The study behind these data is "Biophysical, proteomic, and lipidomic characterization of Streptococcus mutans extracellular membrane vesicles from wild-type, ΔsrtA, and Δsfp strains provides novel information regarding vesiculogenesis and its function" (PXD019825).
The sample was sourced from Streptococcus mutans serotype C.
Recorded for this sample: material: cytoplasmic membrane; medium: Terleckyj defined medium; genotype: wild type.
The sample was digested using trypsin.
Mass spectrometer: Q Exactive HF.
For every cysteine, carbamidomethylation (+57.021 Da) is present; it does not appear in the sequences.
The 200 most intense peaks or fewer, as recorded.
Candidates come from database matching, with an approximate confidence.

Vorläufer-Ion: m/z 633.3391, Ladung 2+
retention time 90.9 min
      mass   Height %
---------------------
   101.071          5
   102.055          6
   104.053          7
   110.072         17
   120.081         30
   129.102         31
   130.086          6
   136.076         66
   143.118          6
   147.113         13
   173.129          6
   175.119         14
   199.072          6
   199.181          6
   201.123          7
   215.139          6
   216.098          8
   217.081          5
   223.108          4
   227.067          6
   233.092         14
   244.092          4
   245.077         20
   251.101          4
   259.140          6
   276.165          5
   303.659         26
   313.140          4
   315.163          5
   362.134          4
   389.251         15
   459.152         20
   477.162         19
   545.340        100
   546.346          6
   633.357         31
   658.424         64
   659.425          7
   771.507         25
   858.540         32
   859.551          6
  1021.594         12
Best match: EDYSLLGVITR
Conf.: very strong, 99%
Modifications: none | Cleavages seen: 8 of 10 | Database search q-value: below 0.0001 | From protein: CBS-HotDog domain-containing transcription factor SpxR (spxR, A0AAX1K305) | Protein positions: 288-298
Fragment ions: y5 (545.340); imm(Y) (136.076); y6 (658.424); y8 (858.540); y7 (771.507); b2 (245.077); b4-18 (477.162); y3 (389.251); y1 (175.119); int YS-18 (233.092); y9 (1021.594); int SL (201.123); y6 13C (659.425); y5 13C (546.346); y2-17 (259.140); a1 (102.055); int IT (215.139); b2-18 (227.067); int SL-28 (173.129); y2 (276.165); a2 (217.081); int YS-28 (223.108); int YS (251.101)